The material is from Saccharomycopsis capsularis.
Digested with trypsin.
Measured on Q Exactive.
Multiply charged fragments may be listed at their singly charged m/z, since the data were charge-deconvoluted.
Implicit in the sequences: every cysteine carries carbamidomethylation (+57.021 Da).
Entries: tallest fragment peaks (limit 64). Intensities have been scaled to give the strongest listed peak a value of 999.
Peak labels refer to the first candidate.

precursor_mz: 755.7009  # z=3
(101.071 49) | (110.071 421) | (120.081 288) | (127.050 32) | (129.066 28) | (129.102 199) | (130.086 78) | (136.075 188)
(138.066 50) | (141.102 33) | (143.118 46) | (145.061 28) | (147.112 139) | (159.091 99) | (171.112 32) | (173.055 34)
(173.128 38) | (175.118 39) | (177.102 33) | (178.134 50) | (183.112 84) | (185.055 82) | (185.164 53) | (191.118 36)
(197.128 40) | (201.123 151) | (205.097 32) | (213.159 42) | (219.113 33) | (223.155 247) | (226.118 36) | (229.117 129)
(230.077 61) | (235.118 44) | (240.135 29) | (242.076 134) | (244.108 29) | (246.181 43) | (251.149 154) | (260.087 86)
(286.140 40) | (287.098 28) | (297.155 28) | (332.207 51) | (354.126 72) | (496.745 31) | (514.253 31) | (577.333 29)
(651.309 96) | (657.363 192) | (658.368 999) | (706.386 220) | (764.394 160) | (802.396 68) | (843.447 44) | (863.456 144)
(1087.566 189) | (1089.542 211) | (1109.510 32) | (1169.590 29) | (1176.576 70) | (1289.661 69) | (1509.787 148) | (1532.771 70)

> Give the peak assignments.
147.112 = y1 +K | 246.181 = y2 +V | 577.333 = y5 +SML | 496.745 = y8 2+ +HYD | 1289.661 = y11 +ISP | 1532.771 = y14 +GSV | 802.396 = y15 2+ +A | 229.117 = b2 +LD | 286.140 = b3 +G | 1089.542 = b12 | 1176.576 = b13 +S | 129.102 = y1-H2O | 130.086 = y1-NH3 | 201.123 = a2 | 230.077 = internal-DGG | 287.098 = internal-GGN(deam)G | 110.071 = H immonium | 120.081 = F immonium | 136.075 = Y immonium

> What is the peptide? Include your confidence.
LDGGN(deam)GFAGSVISPHYDSMLVK [90%]

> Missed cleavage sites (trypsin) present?
Missed sites: 0.